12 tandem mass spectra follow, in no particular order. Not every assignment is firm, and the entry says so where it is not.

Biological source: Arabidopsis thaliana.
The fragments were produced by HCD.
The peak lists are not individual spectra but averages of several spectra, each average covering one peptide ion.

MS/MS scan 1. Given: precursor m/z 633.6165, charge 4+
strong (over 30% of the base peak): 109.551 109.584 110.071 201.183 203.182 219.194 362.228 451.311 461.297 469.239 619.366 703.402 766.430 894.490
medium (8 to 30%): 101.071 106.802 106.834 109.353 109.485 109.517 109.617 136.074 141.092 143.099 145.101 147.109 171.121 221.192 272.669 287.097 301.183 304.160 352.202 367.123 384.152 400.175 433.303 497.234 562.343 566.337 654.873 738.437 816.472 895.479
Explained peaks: {"y1": 451.311, "y2": 566.337, "y3": 703.402, "y3++": 352.202, "y4": 816.472, "b1": 362.228, "b2": 461.297, "b3": 562.343, "b4": 619.366, "b5": 766.430, "b6": 894.490, "a2": 433.303, "a5": 738.437, "int(N[+0.9840]GN)": 287.097, "int(PN[+0.9840]GN)": 384.152, "int(N[+0.9840]GNI)": 400.175, "int(PN[+0.9840]GNI)": 497.234, "Imm-Q": 101.071, "Imm-H": 110.071, "b6 13C": 895.479}
Peptide: [+304.2054]-GVTGFQILPN[+0.9840]GNIVLHDK[+304.2054]
ID confidence: 75%
Close rivals: [+304.2054]-GVTGFQILPNGN[+0.9840]IVLHDK[+304.2054] (20%)

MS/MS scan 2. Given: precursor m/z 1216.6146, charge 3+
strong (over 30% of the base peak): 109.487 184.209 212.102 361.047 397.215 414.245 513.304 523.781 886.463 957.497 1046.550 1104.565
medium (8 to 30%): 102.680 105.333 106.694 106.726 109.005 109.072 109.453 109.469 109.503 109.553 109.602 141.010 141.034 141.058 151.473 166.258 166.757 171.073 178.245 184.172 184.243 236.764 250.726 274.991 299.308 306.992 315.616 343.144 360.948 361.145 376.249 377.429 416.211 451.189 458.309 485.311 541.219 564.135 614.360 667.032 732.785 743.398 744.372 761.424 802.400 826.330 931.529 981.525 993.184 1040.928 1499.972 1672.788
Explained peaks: {"y4": 414.245, "y7": 744.372, "y9": 886.463, "y10": 957.497, "y11": 1104.565, "b1": 376.249, "b2": 513.304, "b3": 614.360, "b4": 761.424, "b6": 931.529, "b7": 1046.550, "b7++": 523.781, "y4-NH3": 397.215, "b4-H2O": 743.398, "a2": 485.311, "int(PNM)": 343.144, "int(PAQED)": 541.219}
Peptide: [+304.2054]-AHTFLGDPAQEDEIFPNMLLFAAAC[+57.0215]GIPAAR
ID confidence: 90%
Molecular formula: C157[13C]7H251N42[15N]O47S2
Explained intensity: 38%
Bonds covered: 11 of 30

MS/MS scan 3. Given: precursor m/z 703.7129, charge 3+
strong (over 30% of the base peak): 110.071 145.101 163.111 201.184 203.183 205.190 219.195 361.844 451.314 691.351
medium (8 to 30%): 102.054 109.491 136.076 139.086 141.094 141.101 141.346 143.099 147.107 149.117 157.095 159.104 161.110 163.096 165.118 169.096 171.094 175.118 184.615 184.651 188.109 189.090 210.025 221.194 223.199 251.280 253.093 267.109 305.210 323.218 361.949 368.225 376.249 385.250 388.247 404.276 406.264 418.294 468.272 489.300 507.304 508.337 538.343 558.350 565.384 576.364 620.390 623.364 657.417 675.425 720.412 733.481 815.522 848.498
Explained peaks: {"y1": 451.314, "y2": 508.337, "y3": 623.364, "b1": 406.264, "b2": 507.304, "b3": 620.390, "b4": 733.481, "b5": 848.498, "b2-H2O": 489.300, "Imm-E": 102.054, "Imm-H": 110.071, "tag ion": 305.210}
Peptide: [+304.2054]-TTLIDASEHDVDGK[+304.2054]
ID confidence: 90%
Molecular formula: C76[13C]14H149N23[15N]2O32
Explained intensity: 23%
Bonds covered: 8 of 13

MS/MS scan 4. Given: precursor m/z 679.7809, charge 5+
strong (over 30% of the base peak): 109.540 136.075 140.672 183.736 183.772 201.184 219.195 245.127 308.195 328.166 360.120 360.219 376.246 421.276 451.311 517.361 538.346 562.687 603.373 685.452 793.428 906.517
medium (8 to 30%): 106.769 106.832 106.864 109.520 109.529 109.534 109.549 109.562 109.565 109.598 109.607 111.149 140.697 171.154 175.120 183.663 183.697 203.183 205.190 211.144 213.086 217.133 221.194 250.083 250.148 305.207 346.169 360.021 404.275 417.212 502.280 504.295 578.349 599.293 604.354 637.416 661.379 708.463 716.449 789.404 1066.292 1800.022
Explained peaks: {"y1": 451.311, "y2": 538.346, "y3": 637.416, "y4": 708.463, "b1": 376.246, "b3": 578.349, "b5": 793.428, "b6": 906.517, "b4-H2O": 661.379, "int(LPP)": 308.195, "int(PFT-H2O)": 328.166, "int(PFT)": 346.169, "int(PFTA)": 417.212, "int(LPPL)": 421.276, "int(PDSSIV)": 599.293, "tag ion": 305.207}
Peptide: [+304.2054]-ATTTNLPPLLPDSSIVPFTAMQSAVSK[+304.2054]
ID confidence: 90%
Molecular formula: C138[13C]14H252N36[15N]2O46S
Explained intensity: 32%
Bonds covered: 8 of 26

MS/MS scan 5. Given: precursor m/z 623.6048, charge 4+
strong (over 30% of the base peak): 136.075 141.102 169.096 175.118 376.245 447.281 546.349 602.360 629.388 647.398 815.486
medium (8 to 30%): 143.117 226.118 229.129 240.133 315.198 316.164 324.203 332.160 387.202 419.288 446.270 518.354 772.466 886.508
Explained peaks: {"y1": 175.118, "y4": 446.270, "y6": 602.360, "y8": 772.466, "y9": 886.508, "b1": 376.245, "b2": 447.281, "b3": 546.349, "b4": 647.398, "b6": 815.486, "y2-NH3": 229.129, "b4-H2O": 629.388, "a2": 419.288, "a3": 518.354, "int(PA-CO)": 141.102, "int(PA)": 169.096, "int(APA)": 240.133, "int(PAF)": 316.164, "int(PAY)": 332.160, "int(PAFA)": 387.202, "Imm-Y": 136.075}
Peptide: [+304.2054]-AAVTPAFAPAYAGINGLGVSLAR
ID confidence: 90%
Molecular formula: C107[13C]7H183N30[15N]O31
Explained intensity: 94%
Bonds covered: 10 of 22

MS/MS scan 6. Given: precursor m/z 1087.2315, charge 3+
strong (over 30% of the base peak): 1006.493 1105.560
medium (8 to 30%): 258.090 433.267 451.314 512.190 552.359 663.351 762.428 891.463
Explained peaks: {"y1": 451.314, "y2": 552.359, "b1": 433.267, "b3": 663.351, "b4": 762.428, "b5": 891.463, "b6": 1006.493, "b7": 1105.560, "int(PC[+57.0215])": 258.090}
Peptide: [+304.2054]-QETVEDVPC[+57.0215]GNTVAMVGLDQFITK[+304.2054]
ID confidence: 90%
Molecular formula: C127[13C]14H231N35[15N]2O46S2
Explained intensity: 93%
Bonds covered: 8 of 23

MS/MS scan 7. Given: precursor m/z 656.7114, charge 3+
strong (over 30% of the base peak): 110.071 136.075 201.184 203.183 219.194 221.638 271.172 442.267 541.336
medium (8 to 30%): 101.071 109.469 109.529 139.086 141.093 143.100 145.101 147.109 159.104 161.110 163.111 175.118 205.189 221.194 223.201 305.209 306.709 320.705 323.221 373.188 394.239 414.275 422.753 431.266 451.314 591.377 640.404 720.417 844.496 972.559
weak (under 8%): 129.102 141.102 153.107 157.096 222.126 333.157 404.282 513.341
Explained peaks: {"y1": 451.314, "b1": 442.267, "b1++": 221.638, "b2": 541.336, "b2++": 271.172, "b3": 640.404, "b3++": 320.705, "b4++": 394.239, "b5": 844.496, "b5++": 422.753, "b6": 972.559, "y3-CH4SO": 591.377, "y4-CH4SO": 720.417, "a1": 414.275, "a2": 513.341, "int(FGQ)": 333.157, "Imm-Q": 101.071, "Imm-H": 110.071, "tag ion": 305.209}
Peptide: [+304.2054]-HVVFGQVIEGM[+15.9949]K[+304.2054]
ID confidence: 99%
Molecular formula: C75[13C]14H146N22[15N]2O23S
Explained intensity: 50%
Bonds covered: 7 of 11

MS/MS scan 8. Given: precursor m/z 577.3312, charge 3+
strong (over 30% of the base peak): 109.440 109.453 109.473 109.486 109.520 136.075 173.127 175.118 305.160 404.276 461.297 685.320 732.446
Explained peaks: {"y1": 175.118, "y5": 685.320, "b1": 404.276, "b2": 461.297, "b5": 732.446, "y2-NH3": 305.160, "Imm-Y": 136.075}
Peptide: [+304.2054]-VGLTGLTVAEYFR
ID confidence: 90%
Molecular formula: C73[13C]7H128N19[15N]O22
Explained intensity: 62%
Bonds covered: 5 of 12

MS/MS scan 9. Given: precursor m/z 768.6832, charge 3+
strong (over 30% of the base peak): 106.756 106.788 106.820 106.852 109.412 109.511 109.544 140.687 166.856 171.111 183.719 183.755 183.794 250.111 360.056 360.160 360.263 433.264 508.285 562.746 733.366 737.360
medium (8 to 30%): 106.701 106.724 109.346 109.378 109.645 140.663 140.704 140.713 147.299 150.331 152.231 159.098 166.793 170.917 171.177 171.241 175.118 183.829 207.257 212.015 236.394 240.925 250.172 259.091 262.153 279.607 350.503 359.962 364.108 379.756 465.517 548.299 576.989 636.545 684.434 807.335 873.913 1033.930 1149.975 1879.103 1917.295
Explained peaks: {"y1": 175.118, "y2": 262.153, "y4": 508.285, "y6": 737.360, "b1": 433.264, "b2": 548.299, "b4": 733.366}
Peptide: [+304.2054]-QDGQAGM[+15.9949]SDEEVNDFVSR
ID confidence: 90%
Molecular formula: C86[13C]7H146N27[15N]O38S
Explained intensity: 13%
Bonds covered: 7 of 17

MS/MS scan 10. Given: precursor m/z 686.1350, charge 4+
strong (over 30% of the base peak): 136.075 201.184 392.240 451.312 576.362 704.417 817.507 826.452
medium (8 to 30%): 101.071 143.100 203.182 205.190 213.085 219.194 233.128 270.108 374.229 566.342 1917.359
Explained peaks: {"y1": 451.312, "y2": 566.342, "y4": 826.452, "b1": 392.240, "b3": 576.362, "b4": 704.417, "b5": 817.507, "int(PD)": 213.085, "int(PDG)": 270.108, "Imm-Q": 101.071, "Imm-Y": 136.075}
Peptide: [+304.2054]-SIAQISTPDGSSLLLQPYDK[+304.2054]
ID confidence: 90%
Molecular formula: C108[13C]14H201N29[15N]2O39
Explained intensity: 70%
Bonds covered: 7 of 19

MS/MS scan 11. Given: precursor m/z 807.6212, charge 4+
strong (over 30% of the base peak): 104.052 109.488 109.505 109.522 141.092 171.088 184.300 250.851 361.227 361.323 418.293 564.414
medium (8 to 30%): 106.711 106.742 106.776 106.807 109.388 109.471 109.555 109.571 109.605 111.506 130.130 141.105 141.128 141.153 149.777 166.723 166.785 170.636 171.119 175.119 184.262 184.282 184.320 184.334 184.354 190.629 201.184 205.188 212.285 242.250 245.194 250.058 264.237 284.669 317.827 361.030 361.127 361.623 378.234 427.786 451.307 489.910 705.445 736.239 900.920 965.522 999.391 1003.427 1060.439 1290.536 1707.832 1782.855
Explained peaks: {"y1": 175.119, "y8": 1060.439, "y10": 1290.536, "b1": 418.293, "b4": 705.445, "b6": 965.522, "Imm-M": 104.052}
Peptide: [+304.2054]-IVTSMEC[+57.0215]MIGPEGDLTETTEEQC[+57.0215]HR
ID confidence: 90%
Molecular formula: C124[13C]7H215N36[15N]O49S4
Explained intensity: 12%
Bonds covered: 6 of 24

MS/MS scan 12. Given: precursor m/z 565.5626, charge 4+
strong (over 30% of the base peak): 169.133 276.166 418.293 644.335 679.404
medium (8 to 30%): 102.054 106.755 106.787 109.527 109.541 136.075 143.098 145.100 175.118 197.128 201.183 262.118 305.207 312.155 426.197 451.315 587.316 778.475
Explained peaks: {"y1": 175.118, "y2": 276.166, "y5": 587.316, "y6": 644.335, "b1": 418.293, "b3": 679.404, "b4": 778.475, "int(PV-CO)": 169.133, "int(PV)": 197.128, "int(FN)": 262.118, "int(PVD)": 312.155, "int(PVDN)": 426.197, "Imm-E": 102.054, "tag ion": 305.207}
Peptide: [+304.2054]-IFNVLGEPVDNLGPVDTR
ID confidence: 90%
Molecular formula: C94[13C]7H163N26[15N]O31
Explained intensity: 80%
Bonds covered: 7 of 17